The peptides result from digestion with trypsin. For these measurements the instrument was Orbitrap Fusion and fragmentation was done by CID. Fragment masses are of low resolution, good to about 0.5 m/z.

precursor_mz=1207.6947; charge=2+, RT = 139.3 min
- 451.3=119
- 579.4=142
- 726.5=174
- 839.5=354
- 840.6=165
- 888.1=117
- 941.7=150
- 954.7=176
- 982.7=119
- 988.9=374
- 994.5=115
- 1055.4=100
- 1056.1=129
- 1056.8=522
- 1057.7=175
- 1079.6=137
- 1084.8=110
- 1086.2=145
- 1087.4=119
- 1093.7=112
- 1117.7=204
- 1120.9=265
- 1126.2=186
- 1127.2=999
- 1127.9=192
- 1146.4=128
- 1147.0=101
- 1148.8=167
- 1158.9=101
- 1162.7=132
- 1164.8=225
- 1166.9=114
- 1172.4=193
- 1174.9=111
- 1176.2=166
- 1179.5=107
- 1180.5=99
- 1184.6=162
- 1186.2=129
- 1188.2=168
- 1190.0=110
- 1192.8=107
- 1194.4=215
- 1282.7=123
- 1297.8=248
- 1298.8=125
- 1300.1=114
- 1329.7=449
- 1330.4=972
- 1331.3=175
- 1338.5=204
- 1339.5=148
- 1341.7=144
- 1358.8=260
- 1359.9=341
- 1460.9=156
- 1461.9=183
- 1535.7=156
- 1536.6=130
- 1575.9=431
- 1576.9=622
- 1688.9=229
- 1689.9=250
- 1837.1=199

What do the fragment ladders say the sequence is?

The precursor sits at m/z 1207.6947 with charge 2+, so the neutral mass is 2413.375 Da.

y series, reading in from the C-terminus, initial value water plus a proton (19.018):
y1 451.3: +432.3 = K(+304.21)
y2 579.4: +128.1 = Q
y3 726.5: +147.1 = F
y4 839.5: +113.0 = L/I
y5 954.7: +115.2 = D
y6 1117.7: +163.0 = Y
y8 1358.8: +241.1 = tentatively L/I + Q, order unknown
Gap from the last y ion to MH+: 1055.6 = a gap, not read here

b series, N-terminal end first, starting from the mass of a proton (1.007):
b 941.7: +940.7 = a gap, not read here
b 1056.8: +115.1 = D
b 1184.6: +127.8 = Q
b 1297.8: +113.2 = L/I
b 1460.9: +163.1 = Y
b 1575.9: +115.0 = D
b 1688.9: +113.0 = L/I
The gap from the last b ion to the whole peptide (MH+, less water) is 707.5, which corresponds to a gap, not read here

From these steps alone: (940.7 Da)DQLYDLFQK(tmtpro). I and L are not distinguished.

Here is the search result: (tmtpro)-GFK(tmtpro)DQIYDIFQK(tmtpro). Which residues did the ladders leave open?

Gap 940.7 -> (tmtpro)-GFK(tmtpro) (940.599)
The whole peptide comes to 2413.383 Da, against 2413.375 measured.

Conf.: high, 99%
Peak labels: {"y1": 451.3, "y2": 579.4, "y3": 726.5, "y4": 839.5, "y4+i": 840.6, "b3": 941.7, "y5": 954.7, "b11²⁺": 982.7, "b4": 1056.8, "b4+i": 1057.7, "y6": 1117.7, "b5": 1184.6, "b6": 1297.8, "b6+i": 1298.8, "y8": 1358.8, "b7": 1460.9, "b8": 1575.9, "b9": 1688.9, "b9+i": 1689.9}